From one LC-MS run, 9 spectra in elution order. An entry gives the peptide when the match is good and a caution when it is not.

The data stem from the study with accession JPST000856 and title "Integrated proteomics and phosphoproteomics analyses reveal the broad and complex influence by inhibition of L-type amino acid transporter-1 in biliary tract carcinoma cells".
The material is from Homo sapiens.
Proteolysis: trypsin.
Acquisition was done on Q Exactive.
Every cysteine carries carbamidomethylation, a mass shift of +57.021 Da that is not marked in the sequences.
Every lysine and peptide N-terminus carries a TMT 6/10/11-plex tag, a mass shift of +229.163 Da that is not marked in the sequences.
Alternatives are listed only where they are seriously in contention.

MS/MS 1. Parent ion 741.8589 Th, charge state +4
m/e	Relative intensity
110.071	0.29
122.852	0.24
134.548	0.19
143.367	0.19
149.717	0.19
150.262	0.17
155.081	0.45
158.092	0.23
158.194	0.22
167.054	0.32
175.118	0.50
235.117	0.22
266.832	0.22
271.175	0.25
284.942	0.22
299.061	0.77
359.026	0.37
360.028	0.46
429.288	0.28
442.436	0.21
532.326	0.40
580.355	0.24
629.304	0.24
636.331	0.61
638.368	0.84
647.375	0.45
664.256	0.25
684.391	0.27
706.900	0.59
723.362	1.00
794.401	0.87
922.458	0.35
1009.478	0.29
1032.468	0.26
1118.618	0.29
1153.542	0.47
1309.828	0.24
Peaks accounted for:
y1	175.118
y6	636.331
y7	723.362
y8	794.401
y9	922.458
y10	1009.478
y12	1153.542
b3++	429.288
y1-NH3	158.092
y2-NH3	271.175
b5-H3PO4++	532.326
b7-H3PO4++	638.368
b8-H3PO4++	706.900
int(PG)	155.081
int(HP)	235.117
imm H	110.071
Top candidate: KNRHS[+79.9663]PDHPGM[+15.9949]GSSQASSSSSLR (very strong)
Monoisotopic mass: 2963.4075 Da
Precursor mass error: -0.3 ppm
Taxon: Homo sapiens

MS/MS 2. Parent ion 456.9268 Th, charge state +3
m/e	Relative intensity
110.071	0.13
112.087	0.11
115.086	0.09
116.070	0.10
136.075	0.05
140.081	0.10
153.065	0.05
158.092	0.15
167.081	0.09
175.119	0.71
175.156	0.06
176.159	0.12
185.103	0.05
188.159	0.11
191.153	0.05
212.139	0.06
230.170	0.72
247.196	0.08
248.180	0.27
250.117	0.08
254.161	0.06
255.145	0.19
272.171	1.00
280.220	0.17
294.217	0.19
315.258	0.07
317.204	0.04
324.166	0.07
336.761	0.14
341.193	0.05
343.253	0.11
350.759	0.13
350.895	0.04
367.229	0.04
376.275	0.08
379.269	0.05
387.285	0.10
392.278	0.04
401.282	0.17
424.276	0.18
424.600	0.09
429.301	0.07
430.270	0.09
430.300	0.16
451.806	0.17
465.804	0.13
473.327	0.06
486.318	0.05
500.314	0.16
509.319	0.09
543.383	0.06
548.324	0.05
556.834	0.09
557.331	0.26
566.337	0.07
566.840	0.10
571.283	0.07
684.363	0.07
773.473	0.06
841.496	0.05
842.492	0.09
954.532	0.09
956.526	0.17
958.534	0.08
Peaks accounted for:
y1	175.119
y2	272.171
b1++	294.217
b2++	350.759
b3++	401.282
b4++	465.804
y1-NH3	158.092
y2-H2O	254.161
y2-NH3	255.145
y3-H3PO4	341.193
y5-H3PO4	571.283
y6-H3PO4	684.363
b3-H2O++	392.278
b5-H3PO4++	500.314
imm R-NH3	112.087
tag ion	230.170
Top candidate: KITES[+79.9663]PR (very strong)
Monoisotopic mass: 1367.7580 Da
Precursor mass error: +0.4 ppm
Taxon: Homo sapiens

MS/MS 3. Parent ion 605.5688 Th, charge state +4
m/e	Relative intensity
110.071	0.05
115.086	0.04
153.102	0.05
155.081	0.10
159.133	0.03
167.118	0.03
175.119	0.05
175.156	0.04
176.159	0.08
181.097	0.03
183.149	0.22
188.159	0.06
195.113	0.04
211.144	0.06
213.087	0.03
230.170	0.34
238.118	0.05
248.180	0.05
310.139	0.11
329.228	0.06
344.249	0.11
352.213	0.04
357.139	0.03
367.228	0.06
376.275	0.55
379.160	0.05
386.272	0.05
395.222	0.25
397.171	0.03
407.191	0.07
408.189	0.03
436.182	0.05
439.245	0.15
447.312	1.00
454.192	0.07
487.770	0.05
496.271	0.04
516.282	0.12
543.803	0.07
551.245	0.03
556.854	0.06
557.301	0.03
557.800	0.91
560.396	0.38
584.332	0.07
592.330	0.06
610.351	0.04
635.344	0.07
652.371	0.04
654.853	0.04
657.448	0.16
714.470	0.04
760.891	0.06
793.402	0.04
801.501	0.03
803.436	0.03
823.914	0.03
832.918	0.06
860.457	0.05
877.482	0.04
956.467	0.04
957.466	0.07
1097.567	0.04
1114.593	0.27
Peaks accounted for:
y1	376.275
y2	447.312
y3	560.396
y4	657.448
y4++	329.228
y5	714.470
y6	801.501
b1	367.228
b2	496.271
b3	652.371
b6	877.482
b6++	439.245
b7++	487.770
b8++	516.282
b3-NH3	635.344
b5-NH3	803.436
b6-NH3	860.457
b9-H3PO4	1114.593
b9-H3PO4++	557.800
b11-H3PO4++	654.853
b13-H3PO4++	760.891
b15-H3PO4++	832.918
int(GP)	155.081
int(PP-CO)	167.118
int(PL-CO)	183.149
int(PP)	195.113
int(PL)	211.144
int(PD)	213.087
int(PPD)	310.139
int(PDSG)	357.139
int(PPDS)	397.171
int(PPPD)	407.191
int(PPDSG)	454.192
int(PPPDSG)	551.245
imm H	110.071
tag ion	230.170
Top candidate: HERPAGPGT[+79.9663]PPPDSGPLAK (very strong)
Monoisotopic mass: 2418.2463 Da
Precursor mass error: -0.1 ppm
Taxon: Homo sapiens

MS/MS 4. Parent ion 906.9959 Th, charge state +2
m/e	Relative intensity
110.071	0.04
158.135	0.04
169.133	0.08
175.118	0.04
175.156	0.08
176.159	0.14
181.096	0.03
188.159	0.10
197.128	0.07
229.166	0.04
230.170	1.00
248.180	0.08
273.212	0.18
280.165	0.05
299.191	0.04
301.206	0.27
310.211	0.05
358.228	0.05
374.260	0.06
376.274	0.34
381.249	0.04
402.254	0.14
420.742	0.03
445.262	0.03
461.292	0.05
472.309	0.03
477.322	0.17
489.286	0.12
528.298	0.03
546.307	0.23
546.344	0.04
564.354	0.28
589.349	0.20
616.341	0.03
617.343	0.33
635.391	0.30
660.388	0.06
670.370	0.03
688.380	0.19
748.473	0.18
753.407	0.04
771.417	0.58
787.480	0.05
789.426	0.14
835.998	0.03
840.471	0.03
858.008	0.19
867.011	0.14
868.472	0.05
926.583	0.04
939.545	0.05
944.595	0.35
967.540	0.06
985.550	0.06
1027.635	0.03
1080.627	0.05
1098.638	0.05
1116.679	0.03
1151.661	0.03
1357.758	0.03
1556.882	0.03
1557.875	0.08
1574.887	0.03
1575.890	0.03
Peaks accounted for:
y1	376.274
y2	477.322
y3	564.354
y4	635.391
y5	748.473
y7	944.595
b1	301.206
b2	402.254
b3	489.286
b4	546.307
b5	617.343
b6	688.380
y3-H2O	546.344
y7-H2O	926.583
y8-H3PO4	1027.635
b4-H2O	528.298
b6-H2O	670.370
b7-H3PO4	771.417
b8-H3PO4	868.472
b9-H3PO4	967.540
b10-H3PO4	1080.627
b11-H3PO4	1151.661
a1	273.212
a2	374.260
a3	461.292
a5	589.349
a6	660.388
parent-H3PO4++	858.008
int(PV-CO)	169.133
int(PV)	197.128
int(PVI)	310.211
int(PVIA)	381.249
tag ion	230.170
Top candidate: ATSGAAT[+79.9663]PVIASTK (very strong)
Monoisotopic mass: 1811.9800 Da
Precursor mass error: -1.5 ppm
Taxon: Homo sapiens

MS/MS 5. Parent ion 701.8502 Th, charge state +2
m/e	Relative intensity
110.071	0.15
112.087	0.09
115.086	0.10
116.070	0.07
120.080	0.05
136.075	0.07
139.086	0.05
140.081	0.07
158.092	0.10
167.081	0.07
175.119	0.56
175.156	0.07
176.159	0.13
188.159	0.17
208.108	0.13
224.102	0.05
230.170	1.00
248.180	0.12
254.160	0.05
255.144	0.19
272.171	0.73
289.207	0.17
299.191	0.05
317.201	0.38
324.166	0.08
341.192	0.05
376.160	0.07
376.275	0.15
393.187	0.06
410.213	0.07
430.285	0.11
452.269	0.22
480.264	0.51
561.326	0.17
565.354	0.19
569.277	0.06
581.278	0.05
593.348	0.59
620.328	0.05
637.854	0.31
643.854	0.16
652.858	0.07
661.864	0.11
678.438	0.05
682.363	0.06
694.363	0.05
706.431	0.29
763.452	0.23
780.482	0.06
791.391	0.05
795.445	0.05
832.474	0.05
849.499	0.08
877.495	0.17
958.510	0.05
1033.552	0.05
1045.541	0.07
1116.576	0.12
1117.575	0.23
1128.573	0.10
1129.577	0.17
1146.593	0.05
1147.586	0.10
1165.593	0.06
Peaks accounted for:
y1	175.119
y2	272.171
b1	317.201
b2	480.264
b3	593.348
b4	706.431
b5	763.452
b6	877.495
y1-NH3	158.092
y2-H2O	254.160
y2-NH3	255.144
y3-H3PO4	341.192
b8-H3PO4	1033.552
a1	289.207
a2	452.269
a3	565.354
a4	678.438
a6	849.499
parent-H3PO4++	652.858
imm R-NH3	112.087
imm Y	136.075
tag ion	230.170
Top candidate: SYLLGNSS[+79.9663]PR (very strong)
Monoisotopic mass: 1401.6856 Da
Precursor mass error: +0.2 ppm
Taxon: Homo sapiens

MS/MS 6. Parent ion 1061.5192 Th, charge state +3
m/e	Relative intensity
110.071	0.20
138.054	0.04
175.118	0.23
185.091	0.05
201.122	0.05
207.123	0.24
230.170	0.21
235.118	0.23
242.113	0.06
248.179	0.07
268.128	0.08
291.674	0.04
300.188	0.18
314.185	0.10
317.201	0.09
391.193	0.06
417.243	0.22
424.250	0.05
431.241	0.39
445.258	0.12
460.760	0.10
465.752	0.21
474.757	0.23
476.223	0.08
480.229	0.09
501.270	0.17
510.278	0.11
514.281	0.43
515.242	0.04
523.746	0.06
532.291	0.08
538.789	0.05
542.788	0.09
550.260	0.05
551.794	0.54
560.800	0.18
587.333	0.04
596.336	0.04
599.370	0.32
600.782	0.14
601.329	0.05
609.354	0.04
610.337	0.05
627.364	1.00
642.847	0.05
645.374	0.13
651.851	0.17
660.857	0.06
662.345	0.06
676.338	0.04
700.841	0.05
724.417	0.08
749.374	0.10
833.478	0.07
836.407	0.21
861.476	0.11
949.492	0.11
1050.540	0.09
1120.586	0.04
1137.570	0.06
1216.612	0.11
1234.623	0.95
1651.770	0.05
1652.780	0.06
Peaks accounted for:
y1	175.118
y3	391.193
y6	662.345
y7	749.374
y8	836.407
y9	949.492
y10	1050.540
y11	1137.570
y12	1234.623
y17	1651.770
b1	317.201
b2	445.258
b6++	480.229
b7++	523.746
y12-H2O	1216.612
b3-H3PO4	514.281
b4-H3PO4	627.364
b5-H3PO4	724.417
b6-H3PO4	861.476
b6-H3PO4++	431.241
b7-H3PO4++	474.757
b8-H3PO4++	510.278
b8-H2O++	550.260
b9-H3PO4	1120.586
b9-H3PO4++	560.800
b9-H2O++	600.782
b10-H3PO4++	610.337
b11-H3PO4++	660.857
b11-H2O++	700.841
int(PS)	185.091
int(TV)	201.122
int(PH-CO)	207.123
int(PH)	235.118
imm H	110.071
tag ion	230.170
y17 M+1	1652.780
Top candidate: SQS[+79.9663]LPHSATVTLGGTSDPSTLSSSALSER (strong) or SQSLPHS[+79.9663]ATVTLGGTSDPSTLSSSALSER (very weak)
The fragments leave the site open.
Monoisotopic mass: 3181.5343 Da
Precursor mass error: +0.5 ppm
Taxon: Homo sapiens

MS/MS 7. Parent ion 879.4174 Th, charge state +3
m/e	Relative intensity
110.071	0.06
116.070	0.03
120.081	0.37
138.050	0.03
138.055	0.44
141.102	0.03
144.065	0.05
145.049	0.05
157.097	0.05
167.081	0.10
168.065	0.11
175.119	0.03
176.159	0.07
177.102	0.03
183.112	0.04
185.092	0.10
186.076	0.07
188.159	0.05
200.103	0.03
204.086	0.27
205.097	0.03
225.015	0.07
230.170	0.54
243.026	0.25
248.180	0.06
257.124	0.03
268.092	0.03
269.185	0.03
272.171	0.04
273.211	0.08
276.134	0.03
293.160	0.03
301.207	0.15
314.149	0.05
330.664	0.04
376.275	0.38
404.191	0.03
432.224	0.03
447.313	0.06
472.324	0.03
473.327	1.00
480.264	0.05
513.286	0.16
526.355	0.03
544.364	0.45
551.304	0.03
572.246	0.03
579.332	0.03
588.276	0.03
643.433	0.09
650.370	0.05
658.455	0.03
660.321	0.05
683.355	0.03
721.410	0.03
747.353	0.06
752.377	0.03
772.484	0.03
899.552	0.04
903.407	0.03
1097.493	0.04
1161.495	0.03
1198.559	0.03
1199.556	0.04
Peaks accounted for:
y1	376.275
y2	473.327
y3	544.364
y4	643.433
y7	899.552
b1	301.207
b3	513.286
b4	660.321
b5	747.353
y3-H2O	526.355
b5-CH4SO	683.355
b7-H3PO4	903.407
b9-H3PO4	1161.495
a1	273.211
int(PS-CO)	157.097
int(PS-H2O)	167.081
int(FG-CO)	177.102
int(PS)	185.092
int(AQ)	200.103
int(FG)	205.097
int(GAQ)	257.124
int(FGA)	276.134
int(FGAQ)	404.191
int(PSFGAQ)	588.276
imm F	120.081
tag ion	230.170
Top candidate: APDM[+15.9949]SS[+79.9663]SEEFPSFGAQVAPK (weak) or APDM[+15.9949]SSS[+79.9663]EEFPSFGAQVAPK (very weak) or APDM[+15.9949]SSSEEFPS[+79.9663]FGAQVAPK (very weak)
The fragments leave the site open.
Taxon: Homo sapiens

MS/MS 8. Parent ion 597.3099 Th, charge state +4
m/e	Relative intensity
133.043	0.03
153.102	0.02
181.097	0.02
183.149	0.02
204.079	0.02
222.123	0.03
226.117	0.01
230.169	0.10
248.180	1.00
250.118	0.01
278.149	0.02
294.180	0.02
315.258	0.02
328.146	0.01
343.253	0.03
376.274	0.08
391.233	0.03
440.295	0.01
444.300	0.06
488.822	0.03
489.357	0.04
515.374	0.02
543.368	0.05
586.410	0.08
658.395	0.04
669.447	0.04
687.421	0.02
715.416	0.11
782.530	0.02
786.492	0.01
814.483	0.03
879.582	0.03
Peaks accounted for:
y1	376.274
y2	489.357
y3	586.410
b1	343.253
b2	444.300
b3	543.368
y4-H3PO4	669.447
y5-H3PO4	782.530
y6-H3PO4	879.582
y6-H3PO4++	440.295
y7-H3PO4++	488.822
a1	315.258
a3	515.374
imm C(cam)	133.043
tag ion	230.169
Top candidate: LTVNGVCAST[+79.9663]PPLT[+79.9663]PIK (moderate) or LTVNGVCAS[+79.9663]TPPLT[+79.9663]PIK (very weak)
The fragments leave the site open.
Taxon: Homo sapiens

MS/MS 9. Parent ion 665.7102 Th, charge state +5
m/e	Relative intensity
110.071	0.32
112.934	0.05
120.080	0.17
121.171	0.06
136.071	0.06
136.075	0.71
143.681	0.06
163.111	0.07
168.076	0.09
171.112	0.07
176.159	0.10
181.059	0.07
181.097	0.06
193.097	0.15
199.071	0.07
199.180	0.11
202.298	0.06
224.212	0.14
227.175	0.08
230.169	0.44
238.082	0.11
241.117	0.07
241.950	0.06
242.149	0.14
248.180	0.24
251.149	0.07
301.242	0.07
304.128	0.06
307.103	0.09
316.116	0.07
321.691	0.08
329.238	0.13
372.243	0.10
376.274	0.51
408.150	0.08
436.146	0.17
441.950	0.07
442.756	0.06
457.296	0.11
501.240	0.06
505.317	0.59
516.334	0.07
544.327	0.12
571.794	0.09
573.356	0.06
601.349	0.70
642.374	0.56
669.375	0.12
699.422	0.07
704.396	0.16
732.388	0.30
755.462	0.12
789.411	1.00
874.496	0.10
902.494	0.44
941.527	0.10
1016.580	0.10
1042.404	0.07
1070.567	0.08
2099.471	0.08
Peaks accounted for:
y1	376.274
y2	505.317
y3	642.374
y3++	321.691
y4	755.462
y5++	442.756
y6	941.527
y7	1070.567
b1	329.238
b2	457.296
b3	544.327
b4	601.349
b5	732.388
b6	789.411
b7	902.494
a1	301.242
a3	516.334
a4	573.356
a5	704.396
a7	874.496
int(GL)	171.112
int(LI-CO)	199.180
int(LI)	227.175
int(LQ)	242.149
int(IH)	251.149
int(EEG)	316.116
imm H	110.071
imm Y	136.075
tag ion	230.169
Top candidate: VQSGMGLILQGYES[+79.9663]GS[+79.9663]EEEGEIHEK (weak) or VQSGMGLILQGY[+79.9663]ES[+79.9663]GSEEEGEIHEK (very weak) or VQSGMGLILQGY[+79.9663]ESGS[+79.9663]EEEGEIHEK (very weak)
The fragments leave the site open.
Taxon: Homo sapiens